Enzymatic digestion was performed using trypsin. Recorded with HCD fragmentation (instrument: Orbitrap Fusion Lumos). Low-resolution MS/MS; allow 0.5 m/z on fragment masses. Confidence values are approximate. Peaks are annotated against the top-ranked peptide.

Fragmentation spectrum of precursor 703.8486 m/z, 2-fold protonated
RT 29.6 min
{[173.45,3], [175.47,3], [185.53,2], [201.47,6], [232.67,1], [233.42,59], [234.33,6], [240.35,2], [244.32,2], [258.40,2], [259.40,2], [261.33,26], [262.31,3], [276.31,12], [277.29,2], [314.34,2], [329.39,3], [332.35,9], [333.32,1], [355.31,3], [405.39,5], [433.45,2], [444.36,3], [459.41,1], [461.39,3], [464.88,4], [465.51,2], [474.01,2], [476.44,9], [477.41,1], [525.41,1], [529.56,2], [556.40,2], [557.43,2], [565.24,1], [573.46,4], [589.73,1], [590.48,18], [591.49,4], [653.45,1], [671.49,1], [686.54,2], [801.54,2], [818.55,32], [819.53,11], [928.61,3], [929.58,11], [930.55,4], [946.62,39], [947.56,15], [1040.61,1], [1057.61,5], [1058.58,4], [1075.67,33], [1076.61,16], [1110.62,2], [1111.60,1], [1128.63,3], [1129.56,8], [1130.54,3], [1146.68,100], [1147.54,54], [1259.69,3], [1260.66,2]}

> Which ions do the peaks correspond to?
276.31 -> y2, 405.39 -> y3, 476.44 -> y4, 590.48 -> y5, 818.55 -> y7, 946.62 -> y8, 1075.67 -> y9, 1146.68 -> y10, 1259.69 -> y11, 261.33 -> b2, 332.35 -> b3, 461.39 -> b4, 573.46 -> y5-NH3, 928.61 -> y8-H2O, 929.58 -> y8-NH3, 464.88 -> y8-H2O^2, 1057.61 -> y9-H2O, 1128.63 -> y10-H2O, 1129.56 -> y10-NH3, 244.32 -> b2-NH3, 444.36 -> b4-NH3, 233.42 -> a2, 477.41 -> y4 M+1, 591.49 -> y5 M+1, 819.53 -> y7 M+1, 930.55 -> y8-NH3 M+1, 947.56 -> y8 M+1, 1076.61 -> y9 M+1, 1130.54 -> y10-NH3 M+1, 1147.54 -> y10 M+1, 1260.66 -> y11 M+1

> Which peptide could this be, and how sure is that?
1) FIAEQDLNAETR [0.99]

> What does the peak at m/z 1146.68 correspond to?
Ion y10 is the peak at m/z 1146.68: the last 10 residues (AEQDLNAETR), charge 1+.

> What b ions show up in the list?
b2, b3 and b4.

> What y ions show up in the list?
y2, y3, y4, y5, y7, y8, y9, y10 and y11.